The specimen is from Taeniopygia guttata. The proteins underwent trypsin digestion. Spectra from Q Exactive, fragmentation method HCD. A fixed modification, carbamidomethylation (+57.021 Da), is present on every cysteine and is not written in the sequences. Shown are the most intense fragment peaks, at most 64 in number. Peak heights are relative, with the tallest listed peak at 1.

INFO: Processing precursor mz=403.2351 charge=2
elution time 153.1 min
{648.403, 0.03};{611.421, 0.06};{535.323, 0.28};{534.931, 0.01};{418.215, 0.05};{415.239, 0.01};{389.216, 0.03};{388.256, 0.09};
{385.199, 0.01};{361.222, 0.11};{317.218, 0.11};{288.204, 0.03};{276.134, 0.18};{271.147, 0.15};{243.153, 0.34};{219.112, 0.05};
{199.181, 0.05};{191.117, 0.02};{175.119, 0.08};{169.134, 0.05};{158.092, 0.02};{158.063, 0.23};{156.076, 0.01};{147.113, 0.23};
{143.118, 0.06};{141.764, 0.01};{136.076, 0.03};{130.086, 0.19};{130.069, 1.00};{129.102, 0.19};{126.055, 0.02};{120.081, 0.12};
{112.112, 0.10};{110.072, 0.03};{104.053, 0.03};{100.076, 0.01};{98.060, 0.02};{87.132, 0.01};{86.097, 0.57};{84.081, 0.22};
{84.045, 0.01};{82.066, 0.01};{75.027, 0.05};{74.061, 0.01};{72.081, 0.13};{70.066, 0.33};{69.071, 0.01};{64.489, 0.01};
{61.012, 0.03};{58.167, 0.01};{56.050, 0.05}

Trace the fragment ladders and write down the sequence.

Precursor m/z = 403.2351, charge = 2+, neutral mass = 804.456 Da.

From the C-terminus, the y series, with water plus one proton (19.018) as its origin:
y1 147.113: +128.095 = K
y3 317.218: +170.105 = a gap that could be A + V, or G + L/I
y4 388.256: +71.038 = A
y5 535.323: +147.067 = F
y6 648.403: +113.080 = L/I
Intact peptide (MH+) less the final y ion: 157.06 = M with the terminal +26.02

In the b series, reading runs from the N-terminus and begins at a proton (1.007):
b1 158.063: +157.056 = M with the terminal +26.02
b2 271.147: +113.084 = L/I
b3 418.215: +147.068 = F

Reading, N- to C-terminus: [Delta:H(2)C(2)]-MLFA(170.105 Da)K (unresolved stretches are given as masses). Leu and Ile weigh the same, so both are written L.

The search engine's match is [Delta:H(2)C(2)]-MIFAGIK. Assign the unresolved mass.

Gap 170.105 -> GI (170.106)
The peptide's calculated mass is 804.457 Da.

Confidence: probable
Peak labels: [(130.069, "a1"), (86.097, "imm(L/I)"), (243.153, "a2"), (535.323, "y5"), (147.113, "y1"), (158.063, "b1"), (84.081, "imm(K-NH3)"), (130.086, "y1-NH3"), (129.102, "y1-H2O"), (276.134, "internal-FAG"), (271.147, "b2"), (120.081, "imm(F)"), (317.218, "y3"), (388.256, "y4"), (219.112, "internal-FA"), (418.215, "b3"), (104.053, "imm(M)"), (648.403, "y6"), (389.216, "internal-IFAG"), (191.117, "internal-FA-CO")]